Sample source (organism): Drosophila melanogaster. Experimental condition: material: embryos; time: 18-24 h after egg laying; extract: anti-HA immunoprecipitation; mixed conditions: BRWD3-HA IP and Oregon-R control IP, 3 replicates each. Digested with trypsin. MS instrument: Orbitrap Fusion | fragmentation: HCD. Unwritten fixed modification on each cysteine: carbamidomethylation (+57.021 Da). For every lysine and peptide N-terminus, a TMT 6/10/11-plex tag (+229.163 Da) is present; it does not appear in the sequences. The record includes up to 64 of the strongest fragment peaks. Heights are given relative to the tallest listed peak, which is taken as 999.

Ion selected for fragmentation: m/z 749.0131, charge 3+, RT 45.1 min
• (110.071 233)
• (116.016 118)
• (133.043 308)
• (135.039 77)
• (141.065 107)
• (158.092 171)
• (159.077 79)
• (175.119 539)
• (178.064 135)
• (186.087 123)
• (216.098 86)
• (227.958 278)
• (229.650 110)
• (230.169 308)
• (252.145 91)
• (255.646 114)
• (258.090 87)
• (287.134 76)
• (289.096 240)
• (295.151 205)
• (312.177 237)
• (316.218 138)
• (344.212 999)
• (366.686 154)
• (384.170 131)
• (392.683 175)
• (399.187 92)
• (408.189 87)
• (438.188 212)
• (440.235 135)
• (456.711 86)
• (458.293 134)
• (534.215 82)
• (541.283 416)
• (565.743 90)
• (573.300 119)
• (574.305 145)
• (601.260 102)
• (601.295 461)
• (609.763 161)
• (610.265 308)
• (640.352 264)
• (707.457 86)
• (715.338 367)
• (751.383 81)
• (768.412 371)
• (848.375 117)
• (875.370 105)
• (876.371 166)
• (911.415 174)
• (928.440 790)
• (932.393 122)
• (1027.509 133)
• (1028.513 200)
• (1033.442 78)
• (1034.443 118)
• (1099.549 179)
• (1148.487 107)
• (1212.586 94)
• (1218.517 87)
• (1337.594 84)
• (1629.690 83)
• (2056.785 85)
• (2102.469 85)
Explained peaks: 175.12 = y1 | 312.18 = y2 | 440.24 = y3 | 541.28 = y4 | 640.35 = y5 | 768.41 = y6 | 928.44 = y7 | 1027.51 = y8 | 1212.59 = y10 | 344.21 = b1 | 601.30 = b3 | 715.34 = b4 | 875.37 = b5 | 932.39 = b6 | 1033.44 = b7 | 1218.52 = b9 | 158.09 = y1-NH3 | 295.15 = y2-NH3 | 751.38 = y6-NH3 | 911.42 = y7-NH3 | 316.22 = a1 | 573.30 = a3 | 141.07 = internal-GT-H2O | 159.08 = internal-GT | 186.09 = internal-NA | 216.10 = internal-TN | 258.09 = internal-PC | 287.13 = internal-TNA | 289.10 = internal-CQ | 110.07 = imm H | 133.04 = imm C(cam) | 230.17 = tag ion
Peptide candidates: {"NPCNCGTNAVCQVTQHR": 0.99}
PTMs: only the fixed ones
Formula: C85[13C]4H146N31[15N]O30S3
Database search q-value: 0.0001
Protein match: Dumpy, isoform Q (dpy, M9PB30)
Residues: 21934-21950
Organism: Drosophila melanogaster
Precursor neutral mass: 2244.017 Da